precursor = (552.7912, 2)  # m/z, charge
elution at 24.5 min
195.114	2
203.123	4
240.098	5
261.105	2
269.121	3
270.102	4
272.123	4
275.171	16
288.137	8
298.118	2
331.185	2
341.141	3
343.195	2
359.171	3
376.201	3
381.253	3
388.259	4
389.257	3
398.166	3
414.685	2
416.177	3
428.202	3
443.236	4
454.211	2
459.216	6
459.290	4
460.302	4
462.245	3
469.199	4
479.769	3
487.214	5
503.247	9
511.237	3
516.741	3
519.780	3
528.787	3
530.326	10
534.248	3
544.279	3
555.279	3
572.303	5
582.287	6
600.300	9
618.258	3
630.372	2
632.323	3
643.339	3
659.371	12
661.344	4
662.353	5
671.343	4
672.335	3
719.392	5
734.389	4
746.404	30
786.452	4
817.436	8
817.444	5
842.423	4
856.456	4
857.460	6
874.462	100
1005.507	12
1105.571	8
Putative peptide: VMGASEAALAGK - 99%
Elemental formula: C46H81N13O16S
Calculated monoisotopic mass: 1103.5645 Da
Error: +3.0 ppm
Share of listed intensity explained: 57%
Bonds covered: 9 of 11
Observed mass: 1103.568 Da
Order not shown by the fragments: A10-K12
Annotation:
a2: 203.123
internal EAA: 272.123
y3: 275.171
b3: 288.137
b4: 359.171
y4: 388.259
b5-H2O: 428.202
y5: 459.290
y11++: 503.247
y6: 530.326
precursor-NH3++: 544.279
y7: 659.371
y8: 746.404
y9: 817.444
y10-H2O: 856.456
y10: 874.462
y11: 1005.507

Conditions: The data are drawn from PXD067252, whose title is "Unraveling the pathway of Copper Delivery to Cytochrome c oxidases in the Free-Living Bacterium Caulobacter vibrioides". The sample was obtained from Caulobacter vibrioides NA1000. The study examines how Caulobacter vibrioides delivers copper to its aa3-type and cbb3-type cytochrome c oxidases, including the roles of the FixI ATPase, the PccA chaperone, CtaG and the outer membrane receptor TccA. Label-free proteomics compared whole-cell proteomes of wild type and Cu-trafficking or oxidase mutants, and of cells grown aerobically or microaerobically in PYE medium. The sample: strain: NA1000; material: whole cells. Cleaved with trypsin. Instrument | timsTOF Pro.